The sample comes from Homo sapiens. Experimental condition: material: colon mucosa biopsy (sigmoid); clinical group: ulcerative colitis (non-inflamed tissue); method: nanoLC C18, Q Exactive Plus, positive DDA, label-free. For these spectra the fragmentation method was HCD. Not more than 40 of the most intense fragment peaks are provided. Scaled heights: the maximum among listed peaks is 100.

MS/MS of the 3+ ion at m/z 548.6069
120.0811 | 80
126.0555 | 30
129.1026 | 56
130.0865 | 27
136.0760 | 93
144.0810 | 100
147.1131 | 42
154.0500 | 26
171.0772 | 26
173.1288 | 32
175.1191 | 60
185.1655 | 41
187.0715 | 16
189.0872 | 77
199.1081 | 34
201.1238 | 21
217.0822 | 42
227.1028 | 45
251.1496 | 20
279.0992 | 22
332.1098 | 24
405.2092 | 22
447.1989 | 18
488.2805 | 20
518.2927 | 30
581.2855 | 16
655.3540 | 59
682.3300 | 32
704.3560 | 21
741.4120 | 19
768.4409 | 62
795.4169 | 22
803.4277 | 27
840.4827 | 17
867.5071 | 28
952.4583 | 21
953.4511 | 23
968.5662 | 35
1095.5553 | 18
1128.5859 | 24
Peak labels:
y1 +R	175.12
y3 +TE	405.21
y4 +L	518.29
y5 +H	655.35
y6 +L	768.44
y7 +V	867.51
y9 +C[+57.0215]T	1128.59
b2 +SE	217.08
b3 +D	332.11
a2	189.09
Plausible peptides:
* SEDALC[+57.0215]TVLHLTER (very strong, 99%)
Chemical formula: C68H114N20O25S | Precursor mass error: +0.2 ppm | Bond coverage: 9 of 13 | From protein: Stalled ribosome sensor GCN1 (GCN1, Q92616) | Residues: 535-548 | Organism: Homo sapiens | Measured neutral mass: 1642.799 Da | Stretches of unproven order: S1-E2, A4-L5, C6-T7, T12-E13